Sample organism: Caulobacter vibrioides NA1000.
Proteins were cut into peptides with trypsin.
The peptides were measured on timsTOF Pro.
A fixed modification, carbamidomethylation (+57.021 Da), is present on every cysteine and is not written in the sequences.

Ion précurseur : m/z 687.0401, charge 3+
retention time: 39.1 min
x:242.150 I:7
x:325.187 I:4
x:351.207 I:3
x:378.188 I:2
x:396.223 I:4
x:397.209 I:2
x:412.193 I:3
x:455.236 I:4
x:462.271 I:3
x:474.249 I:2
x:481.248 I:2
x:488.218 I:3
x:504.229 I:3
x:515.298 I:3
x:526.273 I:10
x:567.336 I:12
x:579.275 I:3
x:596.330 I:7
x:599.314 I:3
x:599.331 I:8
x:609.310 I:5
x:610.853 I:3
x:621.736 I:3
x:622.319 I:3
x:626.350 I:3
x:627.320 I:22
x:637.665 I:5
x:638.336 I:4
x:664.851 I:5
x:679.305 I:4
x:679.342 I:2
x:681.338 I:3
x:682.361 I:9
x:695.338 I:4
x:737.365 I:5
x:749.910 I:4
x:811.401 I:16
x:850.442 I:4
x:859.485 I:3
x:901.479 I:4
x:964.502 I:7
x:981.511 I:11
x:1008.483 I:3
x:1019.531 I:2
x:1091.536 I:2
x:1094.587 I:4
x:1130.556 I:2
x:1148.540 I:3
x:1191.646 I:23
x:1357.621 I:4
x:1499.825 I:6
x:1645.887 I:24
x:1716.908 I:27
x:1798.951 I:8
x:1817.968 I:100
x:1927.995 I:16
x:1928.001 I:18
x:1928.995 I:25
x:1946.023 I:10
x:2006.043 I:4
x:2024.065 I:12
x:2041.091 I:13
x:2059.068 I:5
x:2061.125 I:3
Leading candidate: LQTAFGLHPLAVEDALHAR
Confidence in the match: very high
Next best: nothing close
Formula: C93H147N27O26
Precursor mass error: -1.3 ppm
Bonds covered: 12 of 18
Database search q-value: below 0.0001
Source protein: Magnesium and cobalt transport protein CorA (CCNA_03285, A0A0H3CBZ0)
Precursor neutral mass: 2058.098 Da
Fragment annotation:
y5	567.34
y6 +D	682.36
y7 +E	811.40
y9 +AV	981.51
y10 +L	1094.59
y11 +P	1191.65
y11 2+	596.33
y12 2+ +H	664.85
y14 2+ +GL	749.91
y15 +F	1645.89
y16 +A	1716.91
y17 +T	1817.97
y18 +Q	1946.02
b2 +LQ	242.15
y18-H2O	1928.00
y18-NH3	1929.00
b3-H2O	325.19
b4-H2O	396.22
b4-NH3	397.21
int FGLH	455.24